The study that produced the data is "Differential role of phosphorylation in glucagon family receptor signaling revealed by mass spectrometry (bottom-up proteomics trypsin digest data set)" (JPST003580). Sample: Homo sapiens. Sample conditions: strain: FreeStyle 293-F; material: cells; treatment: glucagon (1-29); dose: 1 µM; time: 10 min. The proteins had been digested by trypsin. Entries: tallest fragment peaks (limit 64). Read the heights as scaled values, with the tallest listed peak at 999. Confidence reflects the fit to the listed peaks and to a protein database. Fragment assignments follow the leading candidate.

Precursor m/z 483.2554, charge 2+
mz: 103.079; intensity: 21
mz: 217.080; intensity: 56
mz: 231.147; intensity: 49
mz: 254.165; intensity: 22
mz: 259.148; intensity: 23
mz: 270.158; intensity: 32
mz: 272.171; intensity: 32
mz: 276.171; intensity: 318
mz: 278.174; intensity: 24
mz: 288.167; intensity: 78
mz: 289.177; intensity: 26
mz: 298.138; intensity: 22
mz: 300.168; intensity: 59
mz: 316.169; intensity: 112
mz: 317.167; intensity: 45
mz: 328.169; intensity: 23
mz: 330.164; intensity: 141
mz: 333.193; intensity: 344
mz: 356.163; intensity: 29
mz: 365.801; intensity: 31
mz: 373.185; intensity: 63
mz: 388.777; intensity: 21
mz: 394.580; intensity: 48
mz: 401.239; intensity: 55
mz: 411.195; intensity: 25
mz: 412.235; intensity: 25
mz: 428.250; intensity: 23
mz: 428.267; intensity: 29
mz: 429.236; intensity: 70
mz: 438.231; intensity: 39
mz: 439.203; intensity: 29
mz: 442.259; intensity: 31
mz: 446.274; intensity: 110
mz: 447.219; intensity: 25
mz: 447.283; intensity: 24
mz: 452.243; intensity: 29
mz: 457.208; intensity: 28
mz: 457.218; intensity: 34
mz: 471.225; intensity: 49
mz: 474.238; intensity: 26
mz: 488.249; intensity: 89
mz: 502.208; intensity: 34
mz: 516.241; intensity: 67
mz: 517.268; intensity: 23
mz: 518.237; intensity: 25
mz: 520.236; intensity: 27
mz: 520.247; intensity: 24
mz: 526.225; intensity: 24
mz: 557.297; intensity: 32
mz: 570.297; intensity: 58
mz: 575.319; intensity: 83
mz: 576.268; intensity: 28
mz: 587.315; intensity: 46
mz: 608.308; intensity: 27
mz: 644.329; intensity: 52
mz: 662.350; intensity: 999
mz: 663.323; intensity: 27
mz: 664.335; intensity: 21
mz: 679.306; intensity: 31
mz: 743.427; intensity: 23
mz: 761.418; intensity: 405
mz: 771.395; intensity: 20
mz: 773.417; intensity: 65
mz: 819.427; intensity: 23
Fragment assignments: 446.274 -> y4; 575.319 -> y5 +E; 276.171 -> b2 +FK; 520.236 -> b4 +DE; 428.267 -> y4-18; 557.297 -> y5-18; 259.148 -> b2-17; 373.185 -> b3-18
Possible peptides:
  FKDEATVR [low, 40%]
  something else [low, 60%]
Neutral mass: 964.496 Da